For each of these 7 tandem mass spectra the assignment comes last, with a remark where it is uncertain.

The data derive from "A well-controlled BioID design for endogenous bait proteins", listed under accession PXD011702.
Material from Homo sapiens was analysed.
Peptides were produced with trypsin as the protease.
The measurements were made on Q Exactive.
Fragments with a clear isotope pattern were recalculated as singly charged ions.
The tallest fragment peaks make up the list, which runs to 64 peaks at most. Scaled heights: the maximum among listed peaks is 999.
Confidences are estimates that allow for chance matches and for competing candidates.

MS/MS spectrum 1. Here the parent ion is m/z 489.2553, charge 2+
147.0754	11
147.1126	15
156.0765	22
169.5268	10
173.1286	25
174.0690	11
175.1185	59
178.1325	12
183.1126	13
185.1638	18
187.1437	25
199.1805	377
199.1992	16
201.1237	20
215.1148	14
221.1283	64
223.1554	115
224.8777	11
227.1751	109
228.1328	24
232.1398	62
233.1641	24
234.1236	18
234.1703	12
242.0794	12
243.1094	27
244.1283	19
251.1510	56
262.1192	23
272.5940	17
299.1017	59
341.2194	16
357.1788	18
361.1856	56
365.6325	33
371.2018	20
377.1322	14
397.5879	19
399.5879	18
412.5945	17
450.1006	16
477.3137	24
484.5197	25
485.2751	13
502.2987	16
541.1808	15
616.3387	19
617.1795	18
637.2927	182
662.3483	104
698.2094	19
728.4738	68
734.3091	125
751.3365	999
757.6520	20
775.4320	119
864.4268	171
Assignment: unassigned

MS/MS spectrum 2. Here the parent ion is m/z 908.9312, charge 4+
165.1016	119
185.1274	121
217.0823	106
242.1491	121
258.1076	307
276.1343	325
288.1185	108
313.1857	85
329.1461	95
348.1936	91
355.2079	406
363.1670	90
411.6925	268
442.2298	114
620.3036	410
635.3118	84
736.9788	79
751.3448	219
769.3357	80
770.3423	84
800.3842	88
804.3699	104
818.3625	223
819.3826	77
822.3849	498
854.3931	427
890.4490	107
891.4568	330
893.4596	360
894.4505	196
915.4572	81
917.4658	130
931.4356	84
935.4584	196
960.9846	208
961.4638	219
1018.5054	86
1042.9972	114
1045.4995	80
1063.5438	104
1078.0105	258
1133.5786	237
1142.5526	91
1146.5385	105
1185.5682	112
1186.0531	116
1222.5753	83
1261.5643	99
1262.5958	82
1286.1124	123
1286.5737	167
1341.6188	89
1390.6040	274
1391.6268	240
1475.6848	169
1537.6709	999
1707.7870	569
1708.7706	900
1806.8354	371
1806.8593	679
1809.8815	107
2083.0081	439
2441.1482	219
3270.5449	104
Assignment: FQSSAVMALQEAC[+58.0055]ESYLVGLFEDTNLC[+58.0055]VIHAK, very likely, 90%
Labelled peaks: 355.2079 -> y3 | 1185.5682 -> y20++ | 2441.1482 -> y21 | 961.4638 -> y25+++ | 3270.5449 -> y29 | 276.1343 -> b2 | 363.1670 -> b3 | 620.3036 -> b6 | 751.3448 -> b7 | 822.3849 -> b8 | 935.4584 -> b9 | 1063.5438 -> b10 | 800.3842 -> y14-H2O++ | 804.3699 -> b8-H2O | 917.4658 -> b9-H2O | 1045.4995 -> b10-H2O | 313.1857 -> internal ALQ | 329.1461 -> internal QEA | 442.2298 -> internal ALQE

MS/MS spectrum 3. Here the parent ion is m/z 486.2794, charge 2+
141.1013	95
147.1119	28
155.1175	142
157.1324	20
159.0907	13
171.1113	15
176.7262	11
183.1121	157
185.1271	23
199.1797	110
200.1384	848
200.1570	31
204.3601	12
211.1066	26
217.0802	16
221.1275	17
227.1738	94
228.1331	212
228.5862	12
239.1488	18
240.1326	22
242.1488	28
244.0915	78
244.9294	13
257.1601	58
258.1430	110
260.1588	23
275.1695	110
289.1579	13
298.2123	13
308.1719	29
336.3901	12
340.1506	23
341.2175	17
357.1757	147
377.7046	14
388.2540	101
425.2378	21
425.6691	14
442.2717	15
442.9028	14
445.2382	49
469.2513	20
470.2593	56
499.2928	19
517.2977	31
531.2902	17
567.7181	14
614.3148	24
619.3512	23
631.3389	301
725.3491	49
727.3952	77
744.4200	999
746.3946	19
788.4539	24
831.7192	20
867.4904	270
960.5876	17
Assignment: not identified

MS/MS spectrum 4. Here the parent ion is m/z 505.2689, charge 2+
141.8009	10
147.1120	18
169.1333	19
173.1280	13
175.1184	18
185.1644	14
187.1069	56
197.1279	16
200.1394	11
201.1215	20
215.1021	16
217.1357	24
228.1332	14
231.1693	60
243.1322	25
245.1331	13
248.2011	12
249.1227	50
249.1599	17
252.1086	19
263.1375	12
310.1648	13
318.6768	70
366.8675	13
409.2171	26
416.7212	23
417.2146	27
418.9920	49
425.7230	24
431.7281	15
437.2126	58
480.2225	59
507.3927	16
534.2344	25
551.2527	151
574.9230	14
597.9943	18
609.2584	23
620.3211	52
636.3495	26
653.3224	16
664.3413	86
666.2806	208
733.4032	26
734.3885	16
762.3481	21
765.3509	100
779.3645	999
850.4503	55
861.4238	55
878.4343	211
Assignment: unassigned

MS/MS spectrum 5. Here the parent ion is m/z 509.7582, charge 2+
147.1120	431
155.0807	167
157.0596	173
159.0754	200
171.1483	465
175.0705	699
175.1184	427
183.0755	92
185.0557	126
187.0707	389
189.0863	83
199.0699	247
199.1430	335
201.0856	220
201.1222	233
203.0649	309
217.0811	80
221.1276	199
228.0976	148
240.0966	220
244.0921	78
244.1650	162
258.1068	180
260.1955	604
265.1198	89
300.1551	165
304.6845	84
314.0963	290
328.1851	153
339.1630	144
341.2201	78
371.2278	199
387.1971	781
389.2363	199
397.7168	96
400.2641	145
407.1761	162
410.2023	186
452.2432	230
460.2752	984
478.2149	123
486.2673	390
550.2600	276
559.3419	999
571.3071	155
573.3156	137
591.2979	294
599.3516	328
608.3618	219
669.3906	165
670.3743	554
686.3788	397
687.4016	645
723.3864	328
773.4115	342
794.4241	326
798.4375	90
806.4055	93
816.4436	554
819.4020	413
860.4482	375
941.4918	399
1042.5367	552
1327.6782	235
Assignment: DSEQVAELK, near certain, 99%
Molecular formula: C42H71N11O18
Share of listed intensity explained: 39%
Bonds covered: 8 of 8
Labelled peaks: 147.1120 -> y1 | 260.1955 -> y2 | 389.2363 -> y3 | 460.2752 -> y4 | 559.3419 -> y5 | 687.4016 -> y6 | 816.4436 -> y7 | 452.2432 -> y8++ | 203.0649 -> b2 | 371.2278 -> y3-H2O | 669.3906 -> y6-H2O | 670.3743 -> y6-NH3 | 798.4375 -> y7-H2O | 185.0557 -> b2-H2O | 314.0963 -> b3-H2O | 175.0705 -> a2 | 300.1551 -> internal VAE

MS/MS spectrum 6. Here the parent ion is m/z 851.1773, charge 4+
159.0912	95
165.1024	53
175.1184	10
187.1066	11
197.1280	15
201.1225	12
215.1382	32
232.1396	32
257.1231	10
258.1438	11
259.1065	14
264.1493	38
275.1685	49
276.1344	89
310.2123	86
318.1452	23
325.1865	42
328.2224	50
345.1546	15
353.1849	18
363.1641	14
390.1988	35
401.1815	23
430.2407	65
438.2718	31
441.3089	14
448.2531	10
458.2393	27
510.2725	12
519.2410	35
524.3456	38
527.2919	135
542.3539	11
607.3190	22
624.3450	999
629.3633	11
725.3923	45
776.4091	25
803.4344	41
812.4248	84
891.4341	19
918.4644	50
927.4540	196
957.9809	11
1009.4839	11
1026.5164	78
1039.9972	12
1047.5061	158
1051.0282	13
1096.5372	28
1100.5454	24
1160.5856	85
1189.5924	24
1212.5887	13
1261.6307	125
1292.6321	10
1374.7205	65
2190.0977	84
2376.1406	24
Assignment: not identified

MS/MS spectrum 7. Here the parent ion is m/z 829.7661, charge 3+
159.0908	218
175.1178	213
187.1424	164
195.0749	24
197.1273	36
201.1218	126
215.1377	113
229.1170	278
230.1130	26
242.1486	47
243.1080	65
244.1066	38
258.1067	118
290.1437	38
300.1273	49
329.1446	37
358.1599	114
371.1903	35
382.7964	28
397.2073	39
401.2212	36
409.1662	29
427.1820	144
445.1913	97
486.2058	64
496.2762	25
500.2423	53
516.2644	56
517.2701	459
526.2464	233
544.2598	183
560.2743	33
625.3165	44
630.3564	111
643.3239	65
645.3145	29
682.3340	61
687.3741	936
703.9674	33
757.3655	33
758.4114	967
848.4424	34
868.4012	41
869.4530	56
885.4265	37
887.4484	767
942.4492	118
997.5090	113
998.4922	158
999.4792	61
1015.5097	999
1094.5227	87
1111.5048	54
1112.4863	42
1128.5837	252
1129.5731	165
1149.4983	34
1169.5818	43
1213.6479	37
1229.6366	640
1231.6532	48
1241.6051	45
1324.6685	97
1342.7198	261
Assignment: unassigned